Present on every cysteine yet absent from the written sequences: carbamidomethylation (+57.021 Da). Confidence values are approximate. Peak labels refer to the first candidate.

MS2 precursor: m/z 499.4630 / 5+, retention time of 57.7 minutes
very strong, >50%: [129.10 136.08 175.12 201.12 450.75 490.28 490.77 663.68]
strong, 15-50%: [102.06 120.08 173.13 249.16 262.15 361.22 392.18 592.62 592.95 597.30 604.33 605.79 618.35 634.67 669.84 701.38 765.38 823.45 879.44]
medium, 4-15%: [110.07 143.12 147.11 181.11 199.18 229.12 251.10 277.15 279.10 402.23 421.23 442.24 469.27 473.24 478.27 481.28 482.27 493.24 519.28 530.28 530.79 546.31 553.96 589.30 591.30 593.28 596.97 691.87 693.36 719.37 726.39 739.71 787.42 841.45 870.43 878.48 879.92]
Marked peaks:
immonium E: 102.06
immonium H: 110.07
immonium Y: 136.08
internal IS-CO: 173.13
y1: 175.12
y3(2+): 181.11
internal IS: 201.12
internal DI: 229.12
a2: 249.16
internal YD-CO: 251.10
y2: 262.15
b2: 277.15
internal YD: 279.10
y3: 361.22
b3: 392.18
y9(2+): 493.24
y15(3+): 530.28
y16(3+): 553.96
y17(3+): 596.97
y17(3+) isotope: 597.30
y6: 604.33
y12(2+): 605.79
y18(3+): 634.67
y19(3+): 663.68
y13(2+): 669.84
y20(3+): 701.38
y7: 719.37
b13(2+): 726.39
y21(3+): 739.71
b15(2+): 823.45
b16-NH3(2+): 879.44
Peptide call: IYDISLEAHIKPAGHEDSGVVSR 0.99
Mods: none | Monoisotopic mass: 2492.2660 Da | Backbone bonds with an ion: 17 of 22 | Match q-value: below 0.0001 | Observed mass: 2492.279 Da

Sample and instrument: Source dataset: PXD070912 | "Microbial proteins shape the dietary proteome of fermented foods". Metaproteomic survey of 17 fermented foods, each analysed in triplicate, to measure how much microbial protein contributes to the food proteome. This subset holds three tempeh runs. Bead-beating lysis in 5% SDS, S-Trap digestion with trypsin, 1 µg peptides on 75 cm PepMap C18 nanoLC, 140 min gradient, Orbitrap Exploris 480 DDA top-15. Sample details: material: tempeh; extract: SDS lysate, S-Trap tryptic peptides. Enzymatic digestion was performed using trypsin. Precursors were fragmented using HCD; instrument: Orbitrap Exploris 480.